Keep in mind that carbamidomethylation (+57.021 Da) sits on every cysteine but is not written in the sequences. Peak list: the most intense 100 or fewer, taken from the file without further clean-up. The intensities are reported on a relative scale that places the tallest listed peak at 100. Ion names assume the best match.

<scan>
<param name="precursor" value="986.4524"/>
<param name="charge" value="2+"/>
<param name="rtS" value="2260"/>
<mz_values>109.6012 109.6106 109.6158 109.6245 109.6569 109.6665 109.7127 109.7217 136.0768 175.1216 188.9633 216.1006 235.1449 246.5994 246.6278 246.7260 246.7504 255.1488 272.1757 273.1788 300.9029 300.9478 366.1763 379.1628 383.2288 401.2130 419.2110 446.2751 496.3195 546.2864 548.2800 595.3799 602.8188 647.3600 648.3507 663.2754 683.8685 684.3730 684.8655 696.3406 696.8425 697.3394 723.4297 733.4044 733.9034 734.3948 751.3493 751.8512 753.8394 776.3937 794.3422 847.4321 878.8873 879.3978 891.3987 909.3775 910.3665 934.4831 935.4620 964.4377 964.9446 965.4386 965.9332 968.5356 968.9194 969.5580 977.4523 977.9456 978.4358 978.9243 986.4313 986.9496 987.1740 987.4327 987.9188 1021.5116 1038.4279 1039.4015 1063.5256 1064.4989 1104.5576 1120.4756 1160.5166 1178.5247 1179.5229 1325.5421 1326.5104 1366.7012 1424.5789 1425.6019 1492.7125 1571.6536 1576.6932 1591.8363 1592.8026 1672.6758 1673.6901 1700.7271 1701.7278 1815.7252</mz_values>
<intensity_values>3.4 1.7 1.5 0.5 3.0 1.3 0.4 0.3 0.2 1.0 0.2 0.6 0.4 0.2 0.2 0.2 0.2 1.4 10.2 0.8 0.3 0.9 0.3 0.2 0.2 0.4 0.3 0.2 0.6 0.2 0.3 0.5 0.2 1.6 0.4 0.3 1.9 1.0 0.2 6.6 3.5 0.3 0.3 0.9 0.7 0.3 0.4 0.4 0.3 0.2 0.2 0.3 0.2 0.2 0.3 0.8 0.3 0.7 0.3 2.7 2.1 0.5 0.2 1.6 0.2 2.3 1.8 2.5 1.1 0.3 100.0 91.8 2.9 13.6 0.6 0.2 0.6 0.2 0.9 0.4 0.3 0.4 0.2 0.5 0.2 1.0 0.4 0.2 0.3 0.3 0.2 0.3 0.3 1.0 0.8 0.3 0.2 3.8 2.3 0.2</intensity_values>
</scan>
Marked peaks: 175.12 y1, 272.18 y2, 401.21 y3, 548.28 y4, 647.36 y5, 776.39 y6, 847.43 y7, 934.48 y8, 1063.53 y9, 1178.52 y10, 696.34 y12++, 753.84 y13++, 878.89 y15++, 216.10 b2, 379.16 b3, 794.34 b7, 909.38 b8, 1038.43 b9, 1325.54 b12, 663.28 b12++, 1424.58 b13, 1571.65 b14, 1700.73 b15, 255.15 y2-NH3, 1160.52 y10-H2O, 1576.69 y14-NH3, 977.45 precursor-H2O++, 977.95 precursor-NH3++, 136.08 imm(Y), 273.18 y2 isotope, 696.84 y12++ isotope, 697.34 y12++ 2nd isotope, 1179.52 y10 isotope, 1701.73 b15 isotope
Call: TNYSDGRDESAEVFEPR, high, 99%
Modified residues: none
Molecular formula: C82H122N24O33
Mass error: +15.0 ppm
Bond coverage: 14 of 16
Protein match: Signal peptidase I (lepB, A0A2R8A0B8)
Organism: Carnobacterium divergens

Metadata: The proteins had been digested by trypsin. Fragmentation by HCD; spectra measured on Q Exactive HF-X.